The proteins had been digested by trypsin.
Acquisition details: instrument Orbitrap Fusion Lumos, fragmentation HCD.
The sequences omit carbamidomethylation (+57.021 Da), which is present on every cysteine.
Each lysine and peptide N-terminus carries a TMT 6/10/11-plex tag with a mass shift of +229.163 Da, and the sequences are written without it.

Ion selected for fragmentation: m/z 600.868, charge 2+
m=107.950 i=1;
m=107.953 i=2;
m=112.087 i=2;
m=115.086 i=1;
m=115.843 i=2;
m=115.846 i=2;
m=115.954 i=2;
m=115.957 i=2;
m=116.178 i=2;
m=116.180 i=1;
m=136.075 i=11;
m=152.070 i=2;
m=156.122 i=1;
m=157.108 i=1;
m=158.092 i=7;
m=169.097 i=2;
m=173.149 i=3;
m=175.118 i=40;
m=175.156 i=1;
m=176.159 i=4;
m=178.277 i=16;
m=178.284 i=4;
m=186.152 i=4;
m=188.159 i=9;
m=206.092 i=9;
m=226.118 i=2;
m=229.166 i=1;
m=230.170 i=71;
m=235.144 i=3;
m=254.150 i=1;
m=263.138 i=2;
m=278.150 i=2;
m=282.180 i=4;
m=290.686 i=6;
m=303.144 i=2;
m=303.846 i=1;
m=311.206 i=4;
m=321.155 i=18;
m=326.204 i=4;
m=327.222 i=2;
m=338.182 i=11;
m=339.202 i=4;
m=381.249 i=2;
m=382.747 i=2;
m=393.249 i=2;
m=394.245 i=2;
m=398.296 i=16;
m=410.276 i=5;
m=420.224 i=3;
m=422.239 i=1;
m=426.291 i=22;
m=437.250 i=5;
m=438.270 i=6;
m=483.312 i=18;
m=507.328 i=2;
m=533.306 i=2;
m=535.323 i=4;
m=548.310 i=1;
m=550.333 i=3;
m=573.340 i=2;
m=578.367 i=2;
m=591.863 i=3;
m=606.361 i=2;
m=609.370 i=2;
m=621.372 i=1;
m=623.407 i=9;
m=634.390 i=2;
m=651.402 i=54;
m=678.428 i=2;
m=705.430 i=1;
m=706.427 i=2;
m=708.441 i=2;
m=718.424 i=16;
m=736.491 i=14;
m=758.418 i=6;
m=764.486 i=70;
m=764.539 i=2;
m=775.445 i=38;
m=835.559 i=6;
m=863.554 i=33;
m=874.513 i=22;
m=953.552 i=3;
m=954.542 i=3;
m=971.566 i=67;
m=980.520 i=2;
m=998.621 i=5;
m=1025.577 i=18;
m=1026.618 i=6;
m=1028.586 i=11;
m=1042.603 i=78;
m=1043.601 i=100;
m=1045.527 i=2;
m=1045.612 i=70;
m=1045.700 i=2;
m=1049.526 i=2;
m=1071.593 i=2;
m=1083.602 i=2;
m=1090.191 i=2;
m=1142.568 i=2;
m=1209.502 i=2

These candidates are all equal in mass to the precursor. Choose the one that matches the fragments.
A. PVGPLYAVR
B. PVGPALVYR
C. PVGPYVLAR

B, sequence PVGPALVYR. Count of matched b and y ions: 9 for A, 15 for B and 9 for C.

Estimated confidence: 0.99
Assignments: 230.17: whole tag, 764.49: b6, 651.40: b5, 175.12: y1, 775.45: y7, 863.55: b7, 874.51: y8, 426.29: b2, 321.16: y2-NH3, 483.31: b3, 718.42: y6, 398.30: a2, 736.49: a6, 136.08: imm Y, 338.18: y2, 623.41: a5, 158.09: y1-NH3, 758.42: y7-NH3, 1026.62: b8, 835.56: a7, 998.62: a8, 437.25: y3, 282.18: PAL internal, 339.20: GPAL internal, 420.22: y3-NH3, 550.33: y4, 591.86: precursor-H2O(2+), 327.22: b1, 226.12: GPA internal, 381.25: PALV internal, 112.09: imm R-NH3, 533.31: y4-NH3, 621.37: y5, 254.15: VGP internal, 157.11: y1-H2O